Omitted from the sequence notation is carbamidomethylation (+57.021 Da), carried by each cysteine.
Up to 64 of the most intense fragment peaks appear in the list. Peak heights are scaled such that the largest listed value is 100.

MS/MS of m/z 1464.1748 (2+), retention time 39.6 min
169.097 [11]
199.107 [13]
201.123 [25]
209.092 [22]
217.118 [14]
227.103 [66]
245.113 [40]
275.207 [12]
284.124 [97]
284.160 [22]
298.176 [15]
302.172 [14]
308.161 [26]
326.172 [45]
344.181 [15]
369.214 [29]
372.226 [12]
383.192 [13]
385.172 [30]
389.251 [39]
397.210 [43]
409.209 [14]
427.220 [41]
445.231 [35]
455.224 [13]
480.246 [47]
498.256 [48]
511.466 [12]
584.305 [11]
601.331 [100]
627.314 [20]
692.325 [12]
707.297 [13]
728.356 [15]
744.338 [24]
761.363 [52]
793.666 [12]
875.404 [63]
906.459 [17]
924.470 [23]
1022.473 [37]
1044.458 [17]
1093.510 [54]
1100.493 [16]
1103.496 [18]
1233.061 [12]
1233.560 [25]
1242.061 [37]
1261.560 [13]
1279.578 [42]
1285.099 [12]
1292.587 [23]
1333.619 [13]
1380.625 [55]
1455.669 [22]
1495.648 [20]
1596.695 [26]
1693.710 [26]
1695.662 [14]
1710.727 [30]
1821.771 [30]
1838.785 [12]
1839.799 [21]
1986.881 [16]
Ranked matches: {"[Acetyl]-TTVTPADLTFQNTDTGEAFNCPDNKK": 0.85}
Formula: C124H191N33O47S; Calculated mass: 2926.3291 Da; Precursor mass error: +2.0 ppm; Explained intensity: 83%; Backbone bonds with an ion: 17 of 25; From protein: Hypothetical lipoprotein (Fjoh_2510, A5FGY9); Taxon: Flavobacterium johnsoniae; Measured neutral mass: 2926.335 Da
Peak identities: 169.097 -> int. PA | 199.107 -> int. TP | 201.123 -> int. TV | 217.118 -> a2 | 227.103 -> b2-18 | 245.113 -> b2 | 275.207 -> y2 | 284.124 -> int. PAD | 284.160 -> int. TVT-18 | 298.176 -> int. VTP | 302.172 -> int. TVT | 326.172 -> b3-18 | 344.181 -> b3 | 369.214 -> int. VTPA | 372.226 -> y3-17 | 385.172 -> int. TPAD | 389.251 -> y3 | 397.210 -> int. PADL | 427.220 -> b4-18 | 445.231 -> b4 | 455.224 -> int. PDNK | 498.256 -> int. PADLT | 584.305 -> y5-17 | 601.331 -> y5 | 744.338 -> y6-17 | 761.363 -> y6 | 875.404 -> y7 | 924.470 -> b9-18 | 1022.473 -> y8 | 1093.510 -> y9 | 1100.493 -> y19(2+) | 1233.061 -> y22-18(2+) | 1233.560 -> y22-17(2+) | 1242.061 -> y22(2+) | 1261.560 -> y11-18 | 1279.578 -> y11 | 1292.587 -> y23(2+) | 1333.619 -> y24-17(2+) | 1380.625 -> y12 | 1455.669 -> precursor-17(2+) | 1495.648 -> y13 | 1596.695 -> y14 | 1693.710 -> y15-17 | 1710.727 -> y15 | 1821.771 -> y16-17 | 1838.785 -> y16 | 1839.799 -> y16 M+1

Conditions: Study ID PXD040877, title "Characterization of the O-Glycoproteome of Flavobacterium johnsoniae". Biological source: Flavobacterium johnsoniae UW101. Sample conditions: strain: UW101; extract: SDS-PAGE gel bands, trypsin digest. The peptides come from proteins digested with trypsin. Data acquired on Orbitrap Fusion Lumos.